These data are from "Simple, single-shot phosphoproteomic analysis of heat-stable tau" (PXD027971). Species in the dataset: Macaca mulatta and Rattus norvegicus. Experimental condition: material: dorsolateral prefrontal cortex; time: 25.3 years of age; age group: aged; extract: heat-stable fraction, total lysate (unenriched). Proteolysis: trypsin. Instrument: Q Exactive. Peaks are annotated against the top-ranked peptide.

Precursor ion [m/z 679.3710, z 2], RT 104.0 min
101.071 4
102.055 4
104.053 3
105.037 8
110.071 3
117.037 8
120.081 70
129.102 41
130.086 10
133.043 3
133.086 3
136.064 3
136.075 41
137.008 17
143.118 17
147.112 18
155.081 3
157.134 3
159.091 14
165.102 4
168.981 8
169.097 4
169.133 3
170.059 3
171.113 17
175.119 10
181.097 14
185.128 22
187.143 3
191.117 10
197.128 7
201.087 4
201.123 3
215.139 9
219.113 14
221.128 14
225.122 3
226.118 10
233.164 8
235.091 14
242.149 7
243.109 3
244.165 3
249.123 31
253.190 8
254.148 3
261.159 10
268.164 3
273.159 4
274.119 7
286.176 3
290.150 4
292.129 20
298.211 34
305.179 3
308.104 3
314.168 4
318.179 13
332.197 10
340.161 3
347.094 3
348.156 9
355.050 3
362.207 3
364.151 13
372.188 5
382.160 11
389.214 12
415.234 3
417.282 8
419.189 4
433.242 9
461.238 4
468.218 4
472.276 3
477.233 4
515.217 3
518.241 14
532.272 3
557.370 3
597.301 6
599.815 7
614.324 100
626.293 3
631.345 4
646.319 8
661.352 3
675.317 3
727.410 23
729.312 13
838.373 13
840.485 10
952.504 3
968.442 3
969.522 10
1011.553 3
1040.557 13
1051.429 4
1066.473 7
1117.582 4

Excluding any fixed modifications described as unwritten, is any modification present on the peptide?
Negative.

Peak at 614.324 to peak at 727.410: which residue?
The spacing comes out at 113.086. That corresponds to leucine or isoleucine (L/I), residue mass 113.084.

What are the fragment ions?
mz,ion
101.071,immonium Q
102.055,immonium E
120.081,immonium F
129.102,y1-H2O
130.086,y1-NH3
143.118,a2
147.112,y1
171.113,b2
290.150,internal AFA
314.168,internal AEI
318.179,b3
340.161,internal PQN
348.156,internal FAE
372.188,y3-NH3
389.214,b4
419.189,internal AFAE
461.238,internal FAEI
468.218,internal PQNQ
597.301,y5-NH3
614.324,y5
631.345,b6
727.410,y6
840.485,y7
952.504,b9-NH3
969.522,b9
1040.557,y9

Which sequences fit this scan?
VAFAEIIPQNQK
Certainty: fairly high

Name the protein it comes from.
ATP synthase peripheral stalk subunit d, mitochondrial (ATP5PD, F6PTU2, Macaca mulatta), residues 14 to 25 (other genes whose proteins hold it: 2).